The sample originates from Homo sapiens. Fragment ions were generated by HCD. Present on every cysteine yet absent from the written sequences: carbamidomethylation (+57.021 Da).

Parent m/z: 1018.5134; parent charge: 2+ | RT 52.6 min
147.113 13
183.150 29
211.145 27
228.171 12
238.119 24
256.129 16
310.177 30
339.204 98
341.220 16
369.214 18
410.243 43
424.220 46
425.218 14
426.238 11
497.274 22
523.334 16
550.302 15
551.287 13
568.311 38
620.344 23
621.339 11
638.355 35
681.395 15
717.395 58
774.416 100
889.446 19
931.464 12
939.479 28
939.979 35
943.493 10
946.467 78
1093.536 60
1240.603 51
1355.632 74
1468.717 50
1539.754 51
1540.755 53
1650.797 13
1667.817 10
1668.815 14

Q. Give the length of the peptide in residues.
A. A total of 19 residues.

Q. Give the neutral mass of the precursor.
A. Neutral mass: 2035.012 Da; formula: (m/z − 1.00728) × 2.

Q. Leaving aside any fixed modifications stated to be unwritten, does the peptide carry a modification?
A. Yes. Mods: deamidation on N12.

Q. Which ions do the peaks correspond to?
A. 147.113 y1; 310.177 y2; 424.220 y3; 620.344 y5; 717.395 y6; 774.416 y7; 889.446 y8; 946.467 y9; 1093.536 y10; 1240.603 y11; 1355.632 y12; 1468.717 y13; 1539.754 y14; 1667.817 y15; 939.479 y17²⁺; 256.129 b3; 369.214 b4; 497.274 b5; 568.311 b6; 681.395 b7; 943.493 b9; 1650.797 y15-NH3; 238.119 b3-H2O; 550.302 b6-H2O; 551.287 b6-NH3; 341.220 a4; 183.150 PL-CO internal; 211.145 PL internal; 339.204 PLQ internal; 410.243 PLQA internal; 426.238 SPLQ internal; 638.355 PLQALD internal; 939.979 y17²⁺ isotope; 1540.755 y14 isotope; 1668.815 y15 isotope

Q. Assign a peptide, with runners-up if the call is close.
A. ASPLQALDFFGN[Deamidated]GPPVNYK, 99%